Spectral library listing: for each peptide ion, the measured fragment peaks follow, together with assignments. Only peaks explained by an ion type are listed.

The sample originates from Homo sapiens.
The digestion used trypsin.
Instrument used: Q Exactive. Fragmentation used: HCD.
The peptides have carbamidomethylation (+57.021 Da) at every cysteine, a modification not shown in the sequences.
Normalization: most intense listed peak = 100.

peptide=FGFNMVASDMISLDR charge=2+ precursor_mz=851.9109
120.082 (53) (imm F),
175.122 (20) (y1),
205.100 (7) (b2),
319.143 (8) (GFN internal),
345.164 (6) (NMV internal),
352.169 (4) (b3),
393.162 (5) (FNM internal),
449.186 (5) (b4-17),
450.185 (7) (GFNM internal),
466.212 (9) (b4),
490.264 (12) (y4),
580.231 (5) (b5-17),
597.256 (10) (b5),
734.397 (16) (y6),
769.368 (5) (y14-18(2+)),
849.412 (12) (y7),
936.461 (38) (y8),
1007.495 (100) (y9),
1106.565 (53) (y10),
1237.584 (22) (y11),
1351.663 (15) (y12)
Reliability: very high

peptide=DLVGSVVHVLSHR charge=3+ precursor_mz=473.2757
110.072 (7) (imm H),
175.121 (17) (y1),
201.126 (100) (a2),
226.120 (12) (VGS-18 internal),
229.121 (38) (b2),
244.133 (11) (VGS internal),
270.185 (4) (LVG internal),
312.179 (2) (y2),
328.194 (3) (b3),
343.201 (5) (VGSV internal),
374.718 (18) (y6(2+)),
399.213 (6) (y3),
424.257 (10) (y7(2+)),
512.301 (16) (y4),
517.311 (7) (y9(2+)),
536.805 (2) (y10-18(2+)),
545.814 (39) (y10(2+)),
586.834 (3) (y11-17(2+)),
595.356 (28) (y11(2+)),
611.369 (15) (y5),
748.434 (26) (y6),
847.495 (11) (y7)
Reliability: very high

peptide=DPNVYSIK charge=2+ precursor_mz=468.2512
70.066 (57) (imm P),
72.081 (29) (imm V),
84.082 (24) (imm K-17),
86.097 (81) (imm L/I),
87.057 (19) (imm N),
88.040 (11) (a1),
129.104 (41) (y1-18),
130.087 (23) (y1-17),
136.077 (100) (imm Y),
147.114 (49) (y1),
173.128 (4) (SI-28 internal),
183.113 (4) (SI-18 internal),
185.095 (28) (a2),
186.125 (4) (NV-28 internal),
195.080 (7) (b2-18),
201.125 (6) (SI internal),
212.104 (8) (PN internal),
213.089 (11) (b2),
214.120 (7) (NV internal),
251.104 (4) (YS internal),
260.200 (7) (y2),
327.134 (8) (b3),
347.236 (21) (y3),
350.175 (4) (VYS internal),
377.187 (4) (NVY internal),
402.225 (6) (y7-17(2+)),
410.734 (17) (y7(2+)),
510.298 (19) (y4),
609.358 (10) (y5),
706.384 (4) (y6-17),
723.414 (16) (y6)
Reliability: very high